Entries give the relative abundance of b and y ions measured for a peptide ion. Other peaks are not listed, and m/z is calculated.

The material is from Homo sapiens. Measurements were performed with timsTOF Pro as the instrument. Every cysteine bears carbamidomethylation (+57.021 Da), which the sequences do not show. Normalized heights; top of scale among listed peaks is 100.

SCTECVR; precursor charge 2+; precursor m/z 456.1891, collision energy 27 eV
> 434.2180 59 "y3"
> 478.1602 100 "b4"
> 563.2606 82 "y4"
> 664.3083 60 "y5"
> 824.3389 47 "y6"

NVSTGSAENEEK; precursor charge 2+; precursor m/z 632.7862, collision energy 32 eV
> 405.1980 86 "y3"
> 519.2409 65 "y4"
> 648.2835 45 "y5"
> 806.3527 80 "y7"
> 863.3741 59 "y8"
> 964.4218 19 "y9"
> 1051.4539 100 "y10"

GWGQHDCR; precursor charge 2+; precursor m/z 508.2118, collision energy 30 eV
> 244.1080 30 "b2"
> 335.1496 55 "y2"
> 450.1765 40 "y3"
> 587.2355 100 "y4"
> 681.2739 24 "b6"
> 715.2940 16 "y5"
> 772.3155 79 "y6"

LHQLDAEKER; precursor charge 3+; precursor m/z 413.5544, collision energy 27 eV
> 304.1616 54 "y2"
> 379.2088 52 "b3"
> 430.7273 74 "y7 2+"
> 432.2565 48 "y3"
> 561.2991 100 "y4"
> 632.3362 51 "y5"
> 747.3632 46 "y6"
> 860.4472 51 "y7"
> 988.5058 23 "y8"

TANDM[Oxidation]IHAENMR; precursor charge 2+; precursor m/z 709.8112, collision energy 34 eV
> 420.2024 26 "y3"
> 549.2449 31 "y4"
> 620.2820 100 "y5"
> 662.2814 20 "b6"
> 757.3410 21 "y6"
> 799.3403 29 "b7"
> 870.4250 26 "y7"

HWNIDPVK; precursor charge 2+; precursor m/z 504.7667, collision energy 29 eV
> 324.1455 80 "b2"
> 343.2340 100 "y3"
> 438.1884 37 "b3"
> 458.2609 82 "y4"
> 551.2725 16 "b4"
> 666.2994 35 "b5"
> 871.4672 34 "y7"

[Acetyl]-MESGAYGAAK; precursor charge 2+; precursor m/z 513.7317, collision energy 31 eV
> 289.1870 48 "y3"
> 303.1009 52 "b2"
> 346.2085 27 "y4"
> 447.1544 20 "b4"
> 509.2718 57 "y5"
> 580.3090 41 "y6"
> 637.3304 55 "y7"
> 724.3624 100 "y8"
> 853.4050 79 "y9"

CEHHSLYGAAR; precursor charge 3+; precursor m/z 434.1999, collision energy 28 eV
> 374.2146 100 "y4"
> 427.1394 71 "b3"
> 537.2780 50 "y5"
> 564.1984 52 "b4"
> 650.3621 42 "y6"
> 737.3940 49 "y7"

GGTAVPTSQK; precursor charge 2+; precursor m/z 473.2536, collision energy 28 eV
> 216.0979 39 "b3"
> 275.1714 39 "y2"
> 287.1350 37 "b4"
> 362.2034 26 "y3"
> 386.2034 37 "b5"
> 560.3038 100 "y5"
> 659.3723 33 "y6"
> 671.3359 23 "b8"
> 730.4094 33 "y7"

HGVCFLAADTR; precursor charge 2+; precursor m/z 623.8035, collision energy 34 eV
> 276.1666 62 "y2"
> 294.1561 42 "b3"
> 391.1936 53 "y3"
> 462.2307 43 "y4"
> 533.2678 85 "y5"
> 601.2551 40 "b5"
> 646.3519 42 "y6"
> 714.3392 33 "b6"
> 785.3763 100 "b7"
> 793.4203 31 "y7"
> 953.4509 32 "y8"
> 971.4404 45 "b9"
> 1052.5193 58 "y9"
> 1109.5408 14 "y10"